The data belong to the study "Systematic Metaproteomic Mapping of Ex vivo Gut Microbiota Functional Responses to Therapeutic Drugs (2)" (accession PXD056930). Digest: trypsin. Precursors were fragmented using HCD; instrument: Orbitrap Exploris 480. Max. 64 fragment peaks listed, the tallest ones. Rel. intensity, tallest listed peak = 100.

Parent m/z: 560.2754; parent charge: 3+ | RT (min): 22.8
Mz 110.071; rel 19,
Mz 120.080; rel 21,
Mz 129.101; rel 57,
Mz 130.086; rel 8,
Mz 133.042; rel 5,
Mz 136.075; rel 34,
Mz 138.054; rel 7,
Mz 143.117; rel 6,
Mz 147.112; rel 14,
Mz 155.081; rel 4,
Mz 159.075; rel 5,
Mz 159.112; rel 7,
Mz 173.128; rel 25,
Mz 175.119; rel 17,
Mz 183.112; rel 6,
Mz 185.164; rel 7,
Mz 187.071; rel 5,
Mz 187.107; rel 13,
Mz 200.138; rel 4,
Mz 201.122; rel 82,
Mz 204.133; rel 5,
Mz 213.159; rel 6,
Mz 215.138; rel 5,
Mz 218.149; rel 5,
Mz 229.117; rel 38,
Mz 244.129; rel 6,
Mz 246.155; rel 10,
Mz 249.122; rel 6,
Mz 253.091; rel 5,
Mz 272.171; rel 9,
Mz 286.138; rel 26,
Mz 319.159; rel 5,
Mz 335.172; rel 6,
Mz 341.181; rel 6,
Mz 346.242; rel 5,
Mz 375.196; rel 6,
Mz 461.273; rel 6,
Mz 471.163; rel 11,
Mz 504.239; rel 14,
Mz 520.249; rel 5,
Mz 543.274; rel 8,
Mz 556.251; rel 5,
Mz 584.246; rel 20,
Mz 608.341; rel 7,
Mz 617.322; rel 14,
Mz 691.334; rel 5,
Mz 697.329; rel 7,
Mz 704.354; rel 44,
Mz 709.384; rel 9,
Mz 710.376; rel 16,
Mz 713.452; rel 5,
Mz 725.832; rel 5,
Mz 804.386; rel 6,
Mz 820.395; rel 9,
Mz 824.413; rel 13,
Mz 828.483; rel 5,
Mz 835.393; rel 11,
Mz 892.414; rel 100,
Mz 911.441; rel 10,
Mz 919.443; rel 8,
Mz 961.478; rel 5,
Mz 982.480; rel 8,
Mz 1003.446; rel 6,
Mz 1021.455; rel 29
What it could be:
#1 AM(ox)HDIIASDTFDKAK (fair, 75%)
#2 AM(ox)HDLIASDTFDKAK (speculative, 25%)
The sequence fits with Ile and with Leu.
Measured neutral mass: 1677.804 Da
Assignments (best match): 110.07 Imm-H; 120.08 Imm-F; 129.10 y1-H2O+; 130.09 y1-NH3+; 147.11 y1+; 155.08 b2-CH4SO+; 200.14 y2-H2O+; 201.12 y2-NH3+; 218.15 y2+; 346.24 y3+; 461.27 y4+; 471.16 b4+; 520.25 b5-CH4SO+; 556.25 a5+; 584.25 b5+; 608.34 y5+; 697.33 b6+; 709.38 y6+; 804.39 y14++; 824.41 y7+; 911.44 y8+; 982.48 y9+